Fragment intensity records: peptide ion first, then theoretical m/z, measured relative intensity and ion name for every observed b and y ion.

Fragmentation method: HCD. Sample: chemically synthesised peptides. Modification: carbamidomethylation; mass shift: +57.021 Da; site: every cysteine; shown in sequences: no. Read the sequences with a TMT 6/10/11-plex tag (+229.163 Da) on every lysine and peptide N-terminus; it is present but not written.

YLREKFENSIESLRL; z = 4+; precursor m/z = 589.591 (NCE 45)
132.102|120 = y1
288.203|250 = y2
331.713|150 = b3^2
393.234|370 = b1
401.287|120 = y3
475.615|230 = b7^3
488.319|549 = y4
506.318|280 = b2
513.629|240 = b8^3
542.640|390 = b9^3
580.335|230 = b10^3
617.362|999 = y5
623.349|360 = b11^3
652.359|140 = b12^3
690.054|190 = b13^3
730.446|230 = y6
769.940|240 = b8^2
782.948|110 = y11^2
791.461|310 = b4
813.456|130 = b9^2
817.478|200 = y7
847.470|80 = y12^2
931.521|200 = y8
934.520|80 = b11^2

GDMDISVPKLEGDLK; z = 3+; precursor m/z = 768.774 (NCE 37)
287.192|272 = b1
376.276|363 = y1
402.219|545 = b2
489.360|908 = y2
648.286|999 = b4
661.408|363 = y4
679.426|999 = y8^2
701.394|272 = b9^2
728.961|91 = y9^2
761.370|272 = b5
772.477|182 = y10^2
790.451|272 = y5
822.458|91 = b11^2
829.019|91 = y11^2
848.402|454 = b6
903.535|182 = y6
908.482|272 = b13^2
947.471|272 = b7

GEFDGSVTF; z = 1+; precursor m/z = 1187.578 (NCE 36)
166.086|10 = y1
267.134|20 = y2
287.192|150 = b1
416.234|460 = b2
563.303|170 = b3
678.330|999 = b4
735.351|330 = b5
822.383|569 = b6
921.452|110 = b7
1022.499|50 = b8

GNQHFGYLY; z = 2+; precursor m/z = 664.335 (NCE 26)
295.165|40 = y2
333.680|170 = b4^2
401.235|10 = b2
407.214|170 = b5^2
435.725|480 = b6^2
517.256|999 = b7^2
529.293|100 = b3
573.798|470 = b8^2
662.318|20 = y5
666.352|230 = b4
799.377|20 = y6
813.421|60 = b5
870.442|40 = b6
1033.505|30 = b7

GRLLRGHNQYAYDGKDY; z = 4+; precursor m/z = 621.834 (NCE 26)
182.081|110 = y1
297.108|140 = y2
413.711|70 = y5^2
421.253|300 = b9^3
475.607|400 = b10^3
495.243|170 = y6^2
499.286|879 = b11^3
553.641|639 = b12^3
591.983|999 = b13^3
610.990|130 = b14^3
631.376|60 = b9^2
711.387|400 = y4
712.907|50 = b10^2
730.076|290 = b15^3
748.426|420 = b11^2
768.419|260 = b16^3
826.414|310 = y5
829.957|70 = b12^2
989.478|150 = y6
1060.515|80 = y7

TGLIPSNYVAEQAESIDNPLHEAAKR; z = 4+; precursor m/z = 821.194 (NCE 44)
175.119|90 = y1
331.218|50 = b1
337.729|20 = y4^2
388.239|200 = b2
470.780|50 = y6^2
501.323|899 = b3
532.377|20 = y2
575.848|130 = y8^2
603.414|20 = y3
614.407|999 = b4
632.870|80 = y9^2
674.451|90 = y4
690.383|30 = y10^2
746.925|10 = y11^2
790.441|30 = y12^2
798.492|70 = b6
803.494|70 = y5
854.963|10 = y13^2
890.481|10 = y14^2
912.535|310 = b7
940.553|120 = y6
1053.637|30 = y7
1075.599|80 = b8
1150.689|100 = y8
1245.704|10 = b10
1264.732|50 = y9
1379.759|30 = y10
1579.875|10 = y12

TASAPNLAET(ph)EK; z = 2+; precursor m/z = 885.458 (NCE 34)
331.218|370 = b1
376.276|999 = y1
402.255|470 = b2
489.287|719 = b3
505.318|500 = y2
560.324|999 = b4
771.420|320 = b6
884.504|330 = b7
955.541|220 = b8
1084.584|160 = b9

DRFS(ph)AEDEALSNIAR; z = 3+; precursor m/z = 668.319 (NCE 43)
175.119|999 = y1
246.156|120 = y2
251.153|539 = b2^2
324.687|50 = b3^2
345.197|270 = b1
359.240|70 = y3
473.283|60 = y4
560.315|400 = y5
630.261|60 = b8^2
648.367|50 = b3
665.779|70 = b9^2
744.436|280 = y7
873.479|180 = y8
988.506|100 = y9
1117.548|40 = y10

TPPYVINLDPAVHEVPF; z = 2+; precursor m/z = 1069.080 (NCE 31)
263.139|70 = y2
331.218|320 = b1
362.207|20 = y3
628.309|60 = y5
688.387|50 = b4
787.455|100 = b5
823.959|450 = b13^2
888.480|999 = b14^2
895.467|90 = y8
900.539|80 = b6
938.014|529 = b15^2
1014.582|50 = b7
1127.666|80 = b8
1242.693|480 = b9
1410.783|70 = b11
1509.851|150 = b12

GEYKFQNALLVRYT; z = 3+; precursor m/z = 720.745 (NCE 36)
120.066|30 = y1
283.129|110 = y2
287.192|110 = b1
416.234|290 = b2
439.230|140 = y3
468.781|340 = b4^2
538.298|120 = y4
539.306|40 = y9^2
542.316|280 = b5^2
579.298|80 = b3
606.345|390 = b6^2
651.382|150 = y5
663.366|669 = b7^2
698.885|999 = b8^2
755.427|909 = b9^2
764.466|140 = y6
791.469|80 = y11^2
811.969|440 = b10^2
835.504|130 = y7
861.503|200 = b11^2
873.001|150 = y12^2
936.555|10 = b4
937.522|40 = y13^2
949.547|170 = y8
1077.605|100 = y9
1211.682|20 = b6
1224.674|100 = y10

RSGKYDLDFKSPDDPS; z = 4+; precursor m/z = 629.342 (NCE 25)
203.103|579 = y2
318.130|100 = y3
389.229|999 = b6^3
426.924|20 = b7^3
465.266|390 = b8^3
530.209|110 = y5
561.287|20 = y8^2
583.340|60 = b6^2
617.241|80 = y6
633.375|300 = b10^3
662.386|340 = b11^3
675.343|10 = y10^2
697.396|40 = b8^2
733.079|180 = b13^3
771.421|779 = b14^3
1121.568|40 = y8
1349.679|30 = y10